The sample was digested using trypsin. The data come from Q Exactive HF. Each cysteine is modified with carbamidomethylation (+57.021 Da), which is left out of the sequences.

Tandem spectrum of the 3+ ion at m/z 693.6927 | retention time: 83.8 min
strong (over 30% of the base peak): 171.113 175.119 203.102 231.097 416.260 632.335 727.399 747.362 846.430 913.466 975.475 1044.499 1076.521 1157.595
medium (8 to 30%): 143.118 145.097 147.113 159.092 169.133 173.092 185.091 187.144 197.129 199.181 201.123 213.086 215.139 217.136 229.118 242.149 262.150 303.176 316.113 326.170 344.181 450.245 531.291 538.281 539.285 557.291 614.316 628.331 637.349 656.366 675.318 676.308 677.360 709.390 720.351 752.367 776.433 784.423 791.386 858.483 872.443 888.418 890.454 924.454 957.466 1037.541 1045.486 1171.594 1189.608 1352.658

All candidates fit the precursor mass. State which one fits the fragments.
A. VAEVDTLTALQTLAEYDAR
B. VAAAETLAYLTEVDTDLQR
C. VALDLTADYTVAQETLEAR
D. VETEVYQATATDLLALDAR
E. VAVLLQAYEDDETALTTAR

Candidate B: VAAAETLAYLTEVDTDLQR.

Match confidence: 99%
Fragment matches: y1 175.119; y2 303.176; y3 416.260; y4 531.291; y5 632.335; y6 747.362; y7 846.430; y8 975.475; y9 1076.521; y10 1189.608; y11 1352.658; b2 171.113; b3 242.149; b7 656.366; b8 727.399; b9 890.454; y8-H2O 957.466; y10-H2O 1171.594; b8-H2O 709.390; b9-H2O 872.443; a2 143.118; internal TL-CO 187.144; internal TL-H2O 197.129; internal EV-CO 201.123; internal ET-CO 203.102; internal ET-H2O 213.086; internal TL 215.139; internal EV 229.118; internal ET 231.097; internal ETL-H2O 326.170; internal ETL 344.181